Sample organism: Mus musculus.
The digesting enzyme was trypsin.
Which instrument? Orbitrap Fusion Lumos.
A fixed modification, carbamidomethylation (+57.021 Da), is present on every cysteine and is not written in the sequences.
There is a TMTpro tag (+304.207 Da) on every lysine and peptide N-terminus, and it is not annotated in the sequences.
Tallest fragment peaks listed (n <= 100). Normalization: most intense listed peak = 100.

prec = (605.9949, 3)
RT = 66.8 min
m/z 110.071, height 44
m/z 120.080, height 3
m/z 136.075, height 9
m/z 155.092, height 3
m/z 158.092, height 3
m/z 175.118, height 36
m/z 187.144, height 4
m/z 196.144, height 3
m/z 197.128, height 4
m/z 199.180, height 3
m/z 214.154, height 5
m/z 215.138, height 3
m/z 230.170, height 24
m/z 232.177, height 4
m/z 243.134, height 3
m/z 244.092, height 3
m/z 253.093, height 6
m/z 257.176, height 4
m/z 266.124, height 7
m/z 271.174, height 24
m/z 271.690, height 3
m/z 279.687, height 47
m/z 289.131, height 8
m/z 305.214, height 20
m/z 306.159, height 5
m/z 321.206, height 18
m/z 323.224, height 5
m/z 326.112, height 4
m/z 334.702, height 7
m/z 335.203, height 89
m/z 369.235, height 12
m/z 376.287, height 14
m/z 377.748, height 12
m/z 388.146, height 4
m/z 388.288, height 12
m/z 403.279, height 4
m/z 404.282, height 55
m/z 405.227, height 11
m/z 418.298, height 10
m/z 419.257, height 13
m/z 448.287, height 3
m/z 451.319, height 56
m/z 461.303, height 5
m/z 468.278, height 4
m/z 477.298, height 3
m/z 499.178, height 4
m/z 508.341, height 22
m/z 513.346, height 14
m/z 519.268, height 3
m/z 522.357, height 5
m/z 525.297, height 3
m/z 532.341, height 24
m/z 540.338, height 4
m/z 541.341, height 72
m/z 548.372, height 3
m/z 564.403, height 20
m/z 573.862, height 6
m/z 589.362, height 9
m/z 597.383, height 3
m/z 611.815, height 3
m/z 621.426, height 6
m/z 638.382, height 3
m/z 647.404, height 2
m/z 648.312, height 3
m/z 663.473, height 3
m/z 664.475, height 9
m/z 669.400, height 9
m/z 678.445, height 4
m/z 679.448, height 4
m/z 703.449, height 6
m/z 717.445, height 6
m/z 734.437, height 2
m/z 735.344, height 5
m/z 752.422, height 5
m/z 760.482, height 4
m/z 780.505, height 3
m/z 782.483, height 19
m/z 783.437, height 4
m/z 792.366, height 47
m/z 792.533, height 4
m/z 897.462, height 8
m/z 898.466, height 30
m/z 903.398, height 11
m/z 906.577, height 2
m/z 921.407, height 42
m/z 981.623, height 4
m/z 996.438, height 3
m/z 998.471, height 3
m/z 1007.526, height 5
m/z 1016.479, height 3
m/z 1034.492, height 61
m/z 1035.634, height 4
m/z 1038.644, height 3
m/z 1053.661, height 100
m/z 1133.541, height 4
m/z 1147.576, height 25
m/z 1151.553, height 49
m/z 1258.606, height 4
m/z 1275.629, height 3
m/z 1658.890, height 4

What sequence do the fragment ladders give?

Precursor at m/z 605.9949 and 3+, hence neutral mass 1814.963 Da.

y ladder, starting at 19.018 for water plus a proton, read from the C-terminus:
y1 175.118: +156.100 = R
y2 306.159: +131.041 = M
y3 405.227: +99.068 = V
y5 648.312: +243.085 = a mass that would fit D + Q, or E + N, or G + W
y6 735.344: +87.032 = S
y7 792.366: +57.022 = G
y8 921.407: +129.041 = E
y9 1034.492: +113.085 = L/I
y10 1147.576: +113.084 = L/I
y11 1275.629: +128.053 = Q
Between the last y ion and the whole peptide (MH+): 540.34 = a mass that would fit H + V, after taking off the terminal +304.21

b series read N-terminus first; origin at a proton (1.007):
b1 404.282: +403.275 = V with the terminal +304.21
b2 541.341: +137.059 = H
b3 669.400: +128.059 = Q
b4 782.483: +113.083 = L/I

Partial sequence: VHQLLEGS<243.085>VMR. L is written for L/I.

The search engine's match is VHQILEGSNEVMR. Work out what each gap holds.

Gap 243.085 -> NE (243.086)
Whole peptide: calculated 1814.963 Da, measured 1814.963.

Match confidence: 0.99
What each peak is: 175.118 y1 +R, 306.159 y2 +M, 405.227 y3 +V, 648.312 y5 +NE, 735.344 y6 +S, 792.366 y7 +G, 921.407 y8 +E, 1034.492 y9 +L, 1147.576 y10 +I, 1275.629 y11 +Q, 404.282 b1 +V, 541.341 b2 +H, 271.174 b2++, 669.400 b3 +Q, 335.203 b3++, 782.483 b4 +I, 448.287 b5++ +L, 158.092 y1-NH3, 289.131 y2-NH3, 903.398 y8-H2O, 1016.479 y9-H2O, 1258.606 y11-NH3, 376.287 a1, 513.346 a2, 215.138 LE-CO internal, 243.134 LE internal, 244.092 NE internal, 266.124 HQ internal, 388.146 EGSN internal, 110.071 H immonium, 305.214 tag ion